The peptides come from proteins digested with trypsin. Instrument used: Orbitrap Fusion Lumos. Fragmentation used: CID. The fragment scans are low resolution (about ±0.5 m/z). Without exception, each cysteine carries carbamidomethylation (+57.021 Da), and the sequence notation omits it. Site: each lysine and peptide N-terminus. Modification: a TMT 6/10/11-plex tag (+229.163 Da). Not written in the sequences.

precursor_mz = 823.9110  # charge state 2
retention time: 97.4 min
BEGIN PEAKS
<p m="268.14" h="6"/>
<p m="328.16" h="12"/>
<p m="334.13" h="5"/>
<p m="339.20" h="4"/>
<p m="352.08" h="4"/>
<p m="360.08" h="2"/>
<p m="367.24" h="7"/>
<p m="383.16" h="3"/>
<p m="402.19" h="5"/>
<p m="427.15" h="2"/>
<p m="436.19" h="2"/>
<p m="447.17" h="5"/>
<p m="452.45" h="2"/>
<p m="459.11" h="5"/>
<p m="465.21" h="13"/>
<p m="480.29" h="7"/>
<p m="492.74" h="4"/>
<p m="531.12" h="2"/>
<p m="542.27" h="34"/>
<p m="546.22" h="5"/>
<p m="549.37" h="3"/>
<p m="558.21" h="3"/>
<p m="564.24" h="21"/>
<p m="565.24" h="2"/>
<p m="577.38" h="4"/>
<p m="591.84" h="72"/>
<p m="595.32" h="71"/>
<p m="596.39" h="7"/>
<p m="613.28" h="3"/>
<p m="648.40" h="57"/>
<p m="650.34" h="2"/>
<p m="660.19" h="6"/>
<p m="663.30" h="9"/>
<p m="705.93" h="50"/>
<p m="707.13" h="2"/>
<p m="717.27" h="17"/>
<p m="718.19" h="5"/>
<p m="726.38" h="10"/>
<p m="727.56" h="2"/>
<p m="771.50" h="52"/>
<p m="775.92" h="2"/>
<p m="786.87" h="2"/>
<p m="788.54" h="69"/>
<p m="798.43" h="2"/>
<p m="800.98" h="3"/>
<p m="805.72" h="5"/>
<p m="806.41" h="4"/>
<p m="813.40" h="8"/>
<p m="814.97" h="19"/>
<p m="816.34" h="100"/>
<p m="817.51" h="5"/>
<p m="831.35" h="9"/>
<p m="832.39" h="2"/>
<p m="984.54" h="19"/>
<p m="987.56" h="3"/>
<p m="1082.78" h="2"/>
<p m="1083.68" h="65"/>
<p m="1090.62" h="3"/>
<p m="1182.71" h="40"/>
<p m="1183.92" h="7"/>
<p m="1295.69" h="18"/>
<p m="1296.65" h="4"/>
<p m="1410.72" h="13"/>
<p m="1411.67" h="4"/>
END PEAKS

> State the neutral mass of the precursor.
1645.807 Da, from (m/z − 1.00728) × 2.

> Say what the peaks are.
352.08 -> y3 | 465.21 -> y4 | 564.24 -> y5 | 663.30 -> y6 | 831.35 -> y8 | 987.56 -> y10 | 402.19 -> b2 | 531.12 -> b3 | 660.19 -> b4 | 717.27 -> b5 | 816.34 -> b6 | 984.54 -> b8 | 1083.68 -> b9 | 1182.71 -> b10 | 1295.69 -> b11 | 1410.72 -> b12 | 334.13 -> y3-H2O | 447.17 -> y4-H2O | 546.22 -> y5-H2O | 813.40 -> y8-H2O | 798.43 -> b6-H2O | 814.97 -> precursor-H2O(2+) | 565.24 -> y5 isotope | 718.19 -> b5 isotope | 817.51 -> b6 isotope | 832.39 -> y8 isotope | 1296.65 -> b11 isotope | 1411.67 -> b12 isotope

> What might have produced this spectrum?
GDEEGVPAVVIDMS (prob. 0.99)

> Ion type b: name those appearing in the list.
b2, b3, b4, b5, b6, b8, b9, b10, b11 and b12.

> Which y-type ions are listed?
y3, y4, y5, y6, y8 and y10.

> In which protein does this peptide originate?
Plastin-2 (LCP1, P13796), residues 310 to 323.

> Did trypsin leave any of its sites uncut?
There are none.